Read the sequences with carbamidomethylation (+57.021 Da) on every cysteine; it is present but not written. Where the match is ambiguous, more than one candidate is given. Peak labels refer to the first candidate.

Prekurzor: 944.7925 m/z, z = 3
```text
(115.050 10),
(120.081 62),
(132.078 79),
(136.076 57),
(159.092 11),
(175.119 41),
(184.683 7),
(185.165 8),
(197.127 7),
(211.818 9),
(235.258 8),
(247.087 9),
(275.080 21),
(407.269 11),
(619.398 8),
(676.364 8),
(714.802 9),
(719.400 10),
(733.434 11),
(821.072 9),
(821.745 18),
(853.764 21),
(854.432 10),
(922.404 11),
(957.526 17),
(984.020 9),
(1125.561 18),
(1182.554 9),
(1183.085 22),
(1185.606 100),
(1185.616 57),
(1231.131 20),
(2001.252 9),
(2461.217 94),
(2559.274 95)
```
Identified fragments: 175.12: y1 +R | 619.40: y5 | 733.43: y6 +N | 957.53: y8 +SH | 1185.62: y10 +PM | 2461.22: y22 | 275.08: b2 +NC | 1125.56: y20-NH3^2 | 247.09: a2 | 197.13: PV internal | 120.08: imm F | 136.08: imm Y
Call: NCPPPVLSQAGYDFTPMSHNAFLLR
Posterior probability: 0.90
Molecular formula: C127H190N34O36S2
Precursor error: +1.2 ppm
Bond coverage: 7 of 24
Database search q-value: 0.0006
From protein: Uncharacterized protein (Tb07.26A24.90, Q57XA7)
Residues: 168-192
Organism: Trypanosoma brucei
Stretches of unproven order: N1-C2, P4-T15, P16-M17, S18-H19, A21-L24

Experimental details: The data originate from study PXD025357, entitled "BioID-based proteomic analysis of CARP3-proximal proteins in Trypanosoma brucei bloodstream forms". Source species: Trypanosoma brucei. Recorded for this sample: material: cells; time: bloodstream form. The peptides result from digestion with trypsin. The spectra were recorded on Q Exactive. The software merged each recognised isotope cluster into one peak at charge 1.